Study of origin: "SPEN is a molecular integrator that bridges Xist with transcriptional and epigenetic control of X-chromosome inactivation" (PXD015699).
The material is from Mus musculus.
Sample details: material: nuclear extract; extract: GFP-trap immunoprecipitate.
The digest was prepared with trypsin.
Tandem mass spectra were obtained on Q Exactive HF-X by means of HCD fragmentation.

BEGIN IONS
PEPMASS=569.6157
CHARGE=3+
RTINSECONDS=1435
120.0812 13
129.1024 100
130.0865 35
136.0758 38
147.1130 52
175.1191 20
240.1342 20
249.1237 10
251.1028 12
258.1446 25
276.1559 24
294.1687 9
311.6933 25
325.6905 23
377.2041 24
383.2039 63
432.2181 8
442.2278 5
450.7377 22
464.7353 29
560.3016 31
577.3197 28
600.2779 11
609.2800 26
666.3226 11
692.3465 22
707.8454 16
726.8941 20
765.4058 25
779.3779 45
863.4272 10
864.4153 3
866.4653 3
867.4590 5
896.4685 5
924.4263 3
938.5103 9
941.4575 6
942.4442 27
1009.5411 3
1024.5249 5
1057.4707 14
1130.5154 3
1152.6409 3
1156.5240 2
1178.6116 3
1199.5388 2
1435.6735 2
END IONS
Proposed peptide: HRKEVDYSDSLTEK
Confidence in the match: 0.99
Modified residues: none
Theoretical neutral mass: 1705.8271 Da
Precursor mass error: -1.1 ppm
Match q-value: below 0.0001
Protein: SWI/SNF-related matrix-associated actin-dependent regulator of chromatin subfamily A member 4 (Smarca4, Q3TKT4)
Position in protein: 1340-1353
Order taken from the database: H1-R2, K3-V5
Identified fragments: {"129.10": "y1-H2O", "130.09": "y1-NH3", "136.08": "Y immonium", "147.11": "y1", "251.10": "int. YS", "258.14": "y2-H2O", "276.16": "y2", "294.17": "b2", "325.69": "b5 2+", "377.20": "y3", "383.20": "b6 2+", "464.74": "b7 2+", "577.32": "y5", "600.28": "b10-H2O 2+", "609.28": "b10 2+", "692.35": "y6", "765.41": "b6", "779.38": "y7", "924.43": "y8-H2O", "942.44": "y8", "1057.47": "y9", "1130.52": "b9", "1199.54": "b10-H2O"}